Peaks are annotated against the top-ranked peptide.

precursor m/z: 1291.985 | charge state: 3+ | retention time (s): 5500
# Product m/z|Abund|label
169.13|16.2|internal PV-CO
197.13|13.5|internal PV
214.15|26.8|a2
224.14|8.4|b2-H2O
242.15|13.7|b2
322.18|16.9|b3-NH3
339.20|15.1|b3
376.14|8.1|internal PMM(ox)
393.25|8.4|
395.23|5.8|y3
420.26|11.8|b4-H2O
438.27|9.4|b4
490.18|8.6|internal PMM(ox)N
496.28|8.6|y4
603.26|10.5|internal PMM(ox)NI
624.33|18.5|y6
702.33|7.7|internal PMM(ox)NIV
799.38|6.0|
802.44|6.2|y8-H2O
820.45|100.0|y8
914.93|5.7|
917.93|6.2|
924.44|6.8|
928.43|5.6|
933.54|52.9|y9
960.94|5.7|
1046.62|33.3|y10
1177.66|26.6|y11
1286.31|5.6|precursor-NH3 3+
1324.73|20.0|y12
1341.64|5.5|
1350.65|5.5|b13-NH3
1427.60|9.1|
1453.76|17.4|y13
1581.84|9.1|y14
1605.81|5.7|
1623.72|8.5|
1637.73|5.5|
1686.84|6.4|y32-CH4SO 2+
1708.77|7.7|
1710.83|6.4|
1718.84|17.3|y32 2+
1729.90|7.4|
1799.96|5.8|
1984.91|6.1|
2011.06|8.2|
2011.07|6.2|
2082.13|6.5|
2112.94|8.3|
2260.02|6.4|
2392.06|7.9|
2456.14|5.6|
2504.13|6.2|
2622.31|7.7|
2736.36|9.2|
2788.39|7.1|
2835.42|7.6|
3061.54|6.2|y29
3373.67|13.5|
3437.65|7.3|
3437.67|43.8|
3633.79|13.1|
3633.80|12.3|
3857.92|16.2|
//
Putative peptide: QLPVPMM(ox)NIVNGGSHSDAPIAFQEFMILPVGATTFK (possible); alternatively QLPVPM(ox)MNIVNGGSHSDAPIAFQEFMILPVGATTFK (unlikely)
The site of the modification is ambiguous.
Observed mass: 3872.933 Da

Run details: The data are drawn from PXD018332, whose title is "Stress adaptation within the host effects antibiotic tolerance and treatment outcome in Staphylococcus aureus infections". The sample derives from Staphylococcus aureus. Recorded for this sample: extract: insoluble protein fraction, trypsin digest. Digestion of the proteins employed trypsin. Instrument | Q Exactive.